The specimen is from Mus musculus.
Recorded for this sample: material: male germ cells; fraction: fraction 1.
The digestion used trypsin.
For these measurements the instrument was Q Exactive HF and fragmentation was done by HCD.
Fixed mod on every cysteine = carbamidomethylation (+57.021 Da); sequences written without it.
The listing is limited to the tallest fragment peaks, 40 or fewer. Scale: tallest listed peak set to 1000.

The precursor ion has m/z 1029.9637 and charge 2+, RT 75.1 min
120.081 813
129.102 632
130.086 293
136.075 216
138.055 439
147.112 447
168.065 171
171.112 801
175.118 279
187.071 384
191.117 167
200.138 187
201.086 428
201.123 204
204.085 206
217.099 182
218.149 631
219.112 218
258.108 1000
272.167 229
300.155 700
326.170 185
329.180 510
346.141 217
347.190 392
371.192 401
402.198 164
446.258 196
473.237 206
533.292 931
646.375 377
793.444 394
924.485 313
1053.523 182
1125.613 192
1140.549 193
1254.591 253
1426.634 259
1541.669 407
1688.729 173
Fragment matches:
147.112	y1
218.149	y2
347.190	y3
446.258	y4
533.292	y5
646.375	y6
793.444	y7
924.485	y8
1053.523	y9
1140.549	y10
1254.591	y11
1426.634	y13
1541.669	y14
1688.729	y15
171.112	b2
300.155	b3
371.192	b4
129.102	y1-H2O
130.086	y1-NH3
200.138	y2-H2O
201.123	y2-NH3
329.180	y3-H2O
187.071	int(GE)
191.117	int(AF-CO)
201.086	int(EA)
219.112	int(AF)
258.108	int(GEA)
120.081	immonium F
Peptide call: LGEAFDGDNSEMFLSVEAK (0.99)
PTMs: none
Bonds covered: 16 of 18
Organism: Mus musculus
Observed mass: 2057.913 Da